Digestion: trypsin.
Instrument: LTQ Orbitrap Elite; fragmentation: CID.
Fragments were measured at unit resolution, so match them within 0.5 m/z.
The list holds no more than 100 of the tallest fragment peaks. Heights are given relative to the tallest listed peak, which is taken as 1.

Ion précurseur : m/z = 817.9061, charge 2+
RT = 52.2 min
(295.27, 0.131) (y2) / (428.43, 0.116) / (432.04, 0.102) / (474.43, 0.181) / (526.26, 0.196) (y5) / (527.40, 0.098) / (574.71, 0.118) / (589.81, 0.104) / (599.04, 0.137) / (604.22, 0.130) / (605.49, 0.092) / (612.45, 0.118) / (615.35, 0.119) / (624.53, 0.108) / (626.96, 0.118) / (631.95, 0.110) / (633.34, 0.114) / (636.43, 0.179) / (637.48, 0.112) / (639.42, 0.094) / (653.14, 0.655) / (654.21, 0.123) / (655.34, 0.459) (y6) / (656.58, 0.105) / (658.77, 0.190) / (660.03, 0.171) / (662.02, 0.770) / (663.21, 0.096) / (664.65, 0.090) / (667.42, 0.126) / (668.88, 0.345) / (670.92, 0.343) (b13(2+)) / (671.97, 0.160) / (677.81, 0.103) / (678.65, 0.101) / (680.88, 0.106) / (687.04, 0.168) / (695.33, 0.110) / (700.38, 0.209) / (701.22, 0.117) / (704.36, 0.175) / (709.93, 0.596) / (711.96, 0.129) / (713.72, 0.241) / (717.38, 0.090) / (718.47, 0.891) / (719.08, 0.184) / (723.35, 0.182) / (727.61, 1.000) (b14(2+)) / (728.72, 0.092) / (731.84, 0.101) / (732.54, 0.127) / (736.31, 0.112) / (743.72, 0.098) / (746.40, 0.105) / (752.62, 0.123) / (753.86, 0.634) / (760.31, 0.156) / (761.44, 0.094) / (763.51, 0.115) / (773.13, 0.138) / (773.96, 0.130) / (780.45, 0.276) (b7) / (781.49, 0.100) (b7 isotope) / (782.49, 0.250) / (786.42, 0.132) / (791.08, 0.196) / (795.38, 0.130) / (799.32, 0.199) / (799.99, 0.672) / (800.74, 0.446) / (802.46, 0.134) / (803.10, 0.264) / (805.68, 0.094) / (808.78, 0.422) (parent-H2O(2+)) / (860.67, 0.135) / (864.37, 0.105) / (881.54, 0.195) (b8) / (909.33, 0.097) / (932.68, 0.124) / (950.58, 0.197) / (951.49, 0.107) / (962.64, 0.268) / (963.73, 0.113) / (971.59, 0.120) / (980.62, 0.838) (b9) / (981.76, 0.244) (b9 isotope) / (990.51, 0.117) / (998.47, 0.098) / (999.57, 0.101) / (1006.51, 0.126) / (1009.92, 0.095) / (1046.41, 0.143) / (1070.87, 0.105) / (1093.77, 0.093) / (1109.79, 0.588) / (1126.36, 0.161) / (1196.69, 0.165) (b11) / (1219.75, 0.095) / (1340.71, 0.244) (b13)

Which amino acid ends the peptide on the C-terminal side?
Tyrosine, Y.

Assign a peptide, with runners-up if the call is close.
{"VHIQSSQTVESSGLY": "very strong, 99%"}

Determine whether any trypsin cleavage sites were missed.
Count: 0.